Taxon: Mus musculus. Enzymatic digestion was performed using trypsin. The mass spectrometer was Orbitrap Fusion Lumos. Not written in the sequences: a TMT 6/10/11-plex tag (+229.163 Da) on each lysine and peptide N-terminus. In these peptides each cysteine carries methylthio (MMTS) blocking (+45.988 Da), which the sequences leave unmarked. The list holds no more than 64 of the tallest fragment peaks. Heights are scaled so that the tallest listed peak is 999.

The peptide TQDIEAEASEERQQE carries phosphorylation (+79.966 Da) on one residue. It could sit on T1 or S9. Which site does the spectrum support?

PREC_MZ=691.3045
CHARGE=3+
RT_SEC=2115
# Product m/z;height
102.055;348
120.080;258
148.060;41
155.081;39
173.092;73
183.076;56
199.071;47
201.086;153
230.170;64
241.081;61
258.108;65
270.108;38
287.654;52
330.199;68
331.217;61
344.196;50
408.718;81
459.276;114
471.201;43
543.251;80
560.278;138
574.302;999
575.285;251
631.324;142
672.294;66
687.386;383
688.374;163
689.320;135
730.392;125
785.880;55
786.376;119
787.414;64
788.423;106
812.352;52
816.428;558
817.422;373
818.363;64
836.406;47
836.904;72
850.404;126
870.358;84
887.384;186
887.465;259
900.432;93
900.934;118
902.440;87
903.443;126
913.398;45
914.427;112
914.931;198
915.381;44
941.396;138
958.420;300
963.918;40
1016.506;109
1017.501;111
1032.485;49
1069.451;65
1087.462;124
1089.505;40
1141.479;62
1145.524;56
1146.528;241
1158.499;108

The modified site is S9, giving TQDIEAEAS(+79.97)EERQQE. Supporting ion data: b3 at 574.302, b4 at 687.386 and b5 at 816.428. Fit: S9, not T1.

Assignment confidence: 99%
Peaks accounted for:
102.055	E immonium
148.060	y1
173.092	int(EA-CO)
183.076	int(EA-H2O)
201.086	int(EA)
230.170	tag ion
258.108	y2-H2O
331.217	b1
459.276	b2
543.251	y4-NH3
560.278	y4
574.302	b3
672.294	y5-NH3
687.386	b4
689.320	y5
785.880	b12-H3PO4++
816.428	b5
818.363	y6
887.384	y7-H3PO4
887.465	b6
958.420	y8-H3PO4
1016.506	b7
1017.501	b7 13C
1087.462	y9-H3PO4
1158.499	y10-H3PO4